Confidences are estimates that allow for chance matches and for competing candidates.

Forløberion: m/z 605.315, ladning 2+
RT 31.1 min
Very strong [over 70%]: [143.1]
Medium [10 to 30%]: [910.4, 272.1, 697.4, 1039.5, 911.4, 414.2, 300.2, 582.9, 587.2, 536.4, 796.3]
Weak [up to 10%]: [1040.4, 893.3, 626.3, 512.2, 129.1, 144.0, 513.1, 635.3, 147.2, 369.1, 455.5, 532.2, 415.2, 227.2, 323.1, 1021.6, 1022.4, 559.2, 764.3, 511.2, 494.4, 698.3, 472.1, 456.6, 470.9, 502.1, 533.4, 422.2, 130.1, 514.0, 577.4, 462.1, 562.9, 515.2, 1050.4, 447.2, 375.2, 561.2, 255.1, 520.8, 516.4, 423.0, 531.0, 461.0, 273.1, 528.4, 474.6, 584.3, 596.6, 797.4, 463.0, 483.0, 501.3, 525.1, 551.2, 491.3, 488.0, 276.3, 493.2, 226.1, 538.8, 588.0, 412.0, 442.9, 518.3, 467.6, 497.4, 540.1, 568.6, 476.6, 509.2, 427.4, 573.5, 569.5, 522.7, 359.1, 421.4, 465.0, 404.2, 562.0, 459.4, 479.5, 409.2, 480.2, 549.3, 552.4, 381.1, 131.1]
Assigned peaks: 129.1 -> y1-H2O, 143.1 -> a1, 147.2 -> y1, 272.1 -> a2, 300.2 -> b2, 375.2 -> y3, 414.2 -> b3, 512.2 -> y4, 584.3 -> b5, 626.3 -> y5, 697.4 -> y6, 796.3 -> y7, 797.4 -> y7 M+1, 893.3 -> y8-NH3, 910.4 -> y8, 911.4 -> y8 M+1, 1039.5 -> y9, 1040.4 -> y9 M+1
ID: (cam)-LENVANHVEK
Estimated confidence: 85%
Next best: nothing close
Elemental formula: C51H84N16O18
Calculated mass: 1208.6150 Da
Share of listed intensity explained: 43%
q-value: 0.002
Protein's organism: Plasmodium berghei
Precursor neutral mass: 1208.615 Da
Residues the ladder does not order: V8-E9

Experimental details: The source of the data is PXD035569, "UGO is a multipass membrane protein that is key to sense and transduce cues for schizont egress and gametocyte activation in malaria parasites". Sample from Plasmodium berghei ANKA. The enzyme used for digestion was trypsin. What were the spectra measured on? Orbitrap Fusion Lumos. Fragment masses are of low resolution, good to about 0.5 m/z.